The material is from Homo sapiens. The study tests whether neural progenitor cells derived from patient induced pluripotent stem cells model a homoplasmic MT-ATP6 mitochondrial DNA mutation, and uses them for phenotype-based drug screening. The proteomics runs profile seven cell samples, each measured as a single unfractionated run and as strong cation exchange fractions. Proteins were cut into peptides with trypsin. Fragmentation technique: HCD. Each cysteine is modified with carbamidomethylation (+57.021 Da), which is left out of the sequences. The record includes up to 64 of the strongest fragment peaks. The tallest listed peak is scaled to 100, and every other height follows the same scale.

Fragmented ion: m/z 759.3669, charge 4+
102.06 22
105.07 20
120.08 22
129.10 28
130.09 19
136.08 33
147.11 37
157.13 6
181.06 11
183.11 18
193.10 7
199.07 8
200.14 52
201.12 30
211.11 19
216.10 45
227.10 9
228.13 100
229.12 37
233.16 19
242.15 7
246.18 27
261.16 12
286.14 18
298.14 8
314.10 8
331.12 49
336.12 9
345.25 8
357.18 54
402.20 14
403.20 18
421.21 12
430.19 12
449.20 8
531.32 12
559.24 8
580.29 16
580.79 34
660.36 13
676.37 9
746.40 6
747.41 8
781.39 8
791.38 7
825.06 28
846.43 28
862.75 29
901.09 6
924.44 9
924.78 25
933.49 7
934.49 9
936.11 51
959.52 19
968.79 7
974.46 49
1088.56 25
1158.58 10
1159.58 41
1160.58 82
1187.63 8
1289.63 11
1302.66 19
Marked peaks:
102.06,imm(E)
129.10,y1-H2O+
130.09,y1-NH3+
136.08,imm(Y)
147.11,y1+
201.12,a2+
211.11,b2-H2O+
229.12,b2+
246.18,y2+
286.14,b3+
336.12,int. DGY
345.25,y3+
421.21,a4+
449.20,b4+
781.39,y13-NH3++
791.38,y19+++
825.06,y20+++
862.75,y21+++
936.11,y23+++
974.46,y24+++
Candidate: IDGYITSYREEEQPADRWTEYSVVK, 90%
Molecular formula: C135H200N34O46
Calculated mass: 3033.4356 Da
Error: +1.0 ppm
Intensity explained: 34%
Precursor neutral mass: 3033.438 Da